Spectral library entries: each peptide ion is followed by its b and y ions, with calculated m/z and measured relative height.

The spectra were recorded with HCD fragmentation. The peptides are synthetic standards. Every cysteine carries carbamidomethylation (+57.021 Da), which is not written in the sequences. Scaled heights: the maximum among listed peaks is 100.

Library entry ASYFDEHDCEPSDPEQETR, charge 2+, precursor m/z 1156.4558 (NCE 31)
159.076 1 b2+
175.119 6 y1+
276.167 9 y2+
322.140 2 b3+
405.209 3 y3+
533.268 11 y4+
584.235 2 b5+
713.278 2 b6+
759.363 100 y6+
800.321 8 y13++
850.337 8 b7+
864.842 3 y14++
874.390 3 y7+
922.355 2 y15++
961.422 2 y8+
965.364 12 b8+
995.890 3 y16++
1058.475 32 y9+
1077.421 1 y17++
1125.394 5 b9+
1187.517 6 y10+
1254.437 13 b10+
1347.548 7 y11+
1462.575 11 y12+
1553.549 16 b13+
1599.634 3 y13+
1728.677 1 y14+

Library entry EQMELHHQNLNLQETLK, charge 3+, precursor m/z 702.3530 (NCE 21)
147.113 10 y1+
258.108 33 b2+
260.197 3 y2+
361.245 5 y3+
389.149 3 b3+
490.287 4 y4+
517.230 7 b8++
518.192 3 b4+
574.251 9 b9++
600.833 8 y10++
618.346 10 y5+
630.793 17 b10++
669.362 20 y11++
687.815 8 b11++
731.430 8 y6+
737.892 33 y12++
744.357 5 b12++
768.334 4 b6+
794.434 26 y13++
808.386 3 b13++
845.473 25 y7+
858.955 23 y14++
872.907 5 b14++
905.393 6 b7+
923.431 4 b15++
924.475 100 y15++
958.557 6 y8+
979.973 4 b16++
988.505 2 y16++
1072.600 7 y9+

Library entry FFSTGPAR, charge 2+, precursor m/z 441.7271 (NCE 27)
175.119 2 y1+
251.143 1 y5++
295.144 16 b2+
343.209 4 y3+
368.193 1 y7++
382.176 2 b3+
400.230 12 y4+
501.278 13 y5+
588.310 100 y6+
735.378 15 y7+

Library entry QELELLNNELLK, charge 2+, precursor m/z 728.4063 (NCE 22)
147.113 31 y1+
258.108 57 b2+
260.197 23 y2+
371.193 31 b3+
373.281 11 y3+
422.250 1 y7++
478.792 5 y8++
500.235 25 b4+
502.324 8 y4+
543.314 9 y9++
599.856 14 y10++
613.319 19 b5+
616.366 20 y5+
664.377 2 y11++
726.403 13 b6+
730.409 100 y6+
840.446 2 b7+
843.493 79 y7+
954.489 1 b8+
956.578 49 y8+
1083.532 2 b9+
1085.620 28 y9+
1196.616 3 b10+
1198.704 29 y10+
1309.700 4 b11+
1327.747 2 y11+

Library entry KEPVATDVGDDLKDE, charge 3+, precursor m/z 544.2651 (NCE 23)
148.060 5 y1+
252.637 1 y4++
258.145 4 b2+
263.087 10 y2+
263.155 2 b5++
310.150 2 y5++
313.679 4 b6++
355.198 1 b3+
367.664 6 y6++
371.193 27 b7++
391.182 18 y3+
396.175 15 y7++
420.727 18 b8++
445.709 24 y8++
449.237 12 b9++
454.266 15 b4+
503.222 3 y9++
504.266 15 y4+
506.751 3 b10++
525.303 21 b5+
553.746 4 y10++
564.264 3 b11++
589.265 2 y11++
619.293 21 y5+
620.806 1 b12++
626.351 9 b6+
684.854 1 b13++
687.325 3 y13++
734.320 25 y6+
741.378 100 b7+
742.367 36 b14++
751.846 1 y14++
791.342 95 y7+
840.446 11 b8+
890.410 6 y8+
897.468 2 b9+
1005.437 3 y9+
1012.495 1 b10+
1106.485 1 y10+
1127.521 2 b11+
1177.522 1 y11+
1240.606 2 b12+